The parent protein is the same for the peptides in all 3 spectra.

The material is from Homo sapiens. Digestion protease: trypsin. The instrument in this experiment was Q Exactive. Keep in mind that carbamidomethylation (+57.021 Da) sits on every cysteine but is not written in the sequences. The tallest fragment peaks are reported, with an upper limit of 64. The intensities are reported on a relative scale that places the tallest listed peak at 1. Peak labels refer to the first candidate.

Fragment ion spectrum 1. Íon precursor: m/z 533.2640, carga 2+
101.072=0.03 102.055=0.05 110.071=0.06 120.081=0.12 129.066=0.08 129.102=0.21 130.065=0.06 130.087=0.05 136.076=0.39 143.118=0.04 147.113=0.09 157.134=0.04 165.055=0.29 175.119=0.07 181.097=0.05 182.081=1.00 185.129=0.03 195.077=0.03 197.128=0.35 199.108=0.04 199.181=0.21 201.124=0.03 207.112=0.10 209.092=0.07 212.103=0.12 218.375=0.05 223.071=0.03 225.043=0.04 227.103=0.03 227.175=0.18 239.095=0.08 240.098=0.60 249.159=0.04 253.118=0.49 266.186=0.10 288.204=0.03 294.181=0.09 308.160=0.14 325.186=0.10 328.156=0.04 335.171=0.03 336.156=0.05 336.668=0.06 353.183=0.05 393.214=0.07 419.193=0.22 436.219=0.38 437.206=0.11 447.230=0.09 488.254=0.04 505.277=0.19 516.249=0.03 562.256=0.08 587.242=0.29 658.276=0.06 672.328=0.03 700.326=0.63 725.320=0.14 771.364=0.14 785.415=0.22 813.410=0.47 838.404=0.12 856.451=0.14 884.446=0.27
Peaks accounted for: 102.055 is immonium E, 136.076 is immonium Y, 182.081 is y1, 253.118 is y2, 587.242 is b5, 672.328 is a6, 700.326 is b6, 785.415 is a7, 813.410 is b7, 856.451 is a8, 884.446 is b8
Leading candidate: GEREDLIAY 95%

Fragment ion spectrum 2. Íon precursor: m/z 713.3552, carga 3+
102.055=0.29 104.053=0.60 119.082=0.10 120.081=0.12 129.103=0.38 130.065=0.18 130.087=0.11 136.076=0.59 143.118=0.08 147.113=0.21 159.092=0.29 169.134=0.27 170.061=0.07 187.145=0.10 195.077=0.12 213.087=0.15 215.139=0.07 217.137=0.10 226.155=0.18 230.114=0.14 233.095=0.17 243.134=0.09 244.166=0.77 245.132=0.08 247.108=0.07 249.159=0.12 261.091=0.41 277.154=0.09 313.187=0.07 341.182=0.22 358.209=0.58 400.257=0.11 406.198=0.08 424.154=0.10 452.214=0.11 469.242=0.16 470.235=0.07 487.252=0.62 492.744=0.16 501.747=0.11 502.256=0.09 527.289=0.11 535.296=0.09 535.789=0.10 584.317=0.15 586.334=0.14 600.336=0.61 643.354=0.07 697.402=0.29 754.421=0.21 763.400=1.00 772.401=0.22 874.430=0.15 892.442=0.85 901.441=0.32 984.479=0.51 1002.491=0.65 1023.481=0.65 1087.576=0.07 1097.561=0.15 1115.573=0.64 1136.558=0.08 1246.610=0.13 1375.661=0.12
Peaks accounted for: 102.055 is immonium E, 104.053 is immonium M, 129.103 is y1-18, 130.087 is y1-17, 136.076 is immonium Y, 147.113 is y1, 159.092 is immonium W, 187.145 is internal IT-28, 215.139 is internal IT, 217.137 is internal LM-28, 226.155 is y2-18, 233.095 is internal ME-28, 243.134 is internal LE, 244.166 is y2, 245.132 is internal LM, 249.159 is internal YL-28, 261.091 is internal ME, 277.154 is internal YL, 341.182 is y3-17, 358.209 is y3, 400.257 is b4, 406.198 is internal EYL, 424.154 is internal MEY, 469.242 is y4-18, 487.252 is y4, 492.744 is b9-18(2+), 501.747 is b9(2+), 586.334 is b5, 600.336 is y5, 643.354 is b6, 763.400 is y6, 772.401 is b7, 874.430 is y7-18, 892.442 is y7, 901.441 is b8, 984.479 is b9-18, 1002.491 is b9, 1023.481 is y8, 1087.576 is a10, 1097.561 is b10-18, 1115.573 is b10, 1136.558 is y9, 1246.610 is b11, 1375.661 is b12
Leading candidate: KGITWGEETLMEYLENPK 99%

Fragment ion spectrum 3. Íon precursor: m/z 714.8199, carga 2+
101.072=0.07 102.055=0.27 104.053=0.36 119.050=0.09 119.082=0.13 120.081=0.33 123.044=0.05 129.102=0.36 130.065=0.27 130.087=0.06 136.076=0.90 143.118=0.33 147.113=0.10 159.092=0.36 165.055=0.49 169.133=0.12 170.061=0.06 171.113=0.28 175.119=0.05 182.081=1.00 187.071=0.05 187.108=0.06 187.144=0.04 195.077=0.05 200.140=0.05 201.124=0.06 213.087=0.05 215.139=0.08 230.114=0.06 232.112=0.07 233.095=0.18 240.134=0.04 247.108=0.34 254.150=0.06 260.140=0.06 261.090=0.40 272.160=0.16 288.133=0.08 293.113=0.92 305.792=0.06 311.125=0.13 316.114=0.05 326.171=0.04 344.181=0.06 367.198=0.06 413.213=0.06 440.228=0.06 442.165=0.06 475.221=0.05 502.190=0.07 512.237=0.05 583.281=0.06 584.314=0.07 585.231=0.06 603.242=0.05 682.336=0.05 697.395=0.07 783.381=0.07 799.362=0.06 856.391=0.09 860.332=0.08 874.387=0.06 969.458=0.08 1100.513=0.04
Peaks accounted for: 102.055 is immonium E, 104.053 is immonium M, 136.076 is immonium Y, 143.118 is a2, 159.092 is immonium W, 171.113 is b2, 182.081 is y1, 187.071 is internal GE, 187.144 is internal IT-28, 215.139 is internal IT, 233.095 is internal ME-28, 254.150 is b3-18, 260.140 is internal TW-28, 261.090 is internal ME, 272.160 is b3, 288.133 is internal TW, 293.113 is y2-18, 311.125 is y2, 316.114 is internal GEE, 326.171 is internal ETL-18, 344.181 is internal ETL, 440.228 is b4-18, 442.165 is y3, 475.221 is internal ETLM, 502.190 is internal WGEE, 856.391 is b8-18, 874.387 is b8, 1100.513 is b10-18
Leading candidate: GITWGEETLMEY 99%

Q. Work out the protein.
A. Cytochrome c (CYCS, P62894, Bos taurus).

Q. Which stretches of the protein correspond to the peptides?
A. KGITWGEETLMEYLENPK (56-73), GITWGEETLMEY (57-68), GEREDLIAY (90-98).

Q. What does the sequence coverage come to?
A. Of the 105 residues in the protein, the peptides cover 27, or 26%.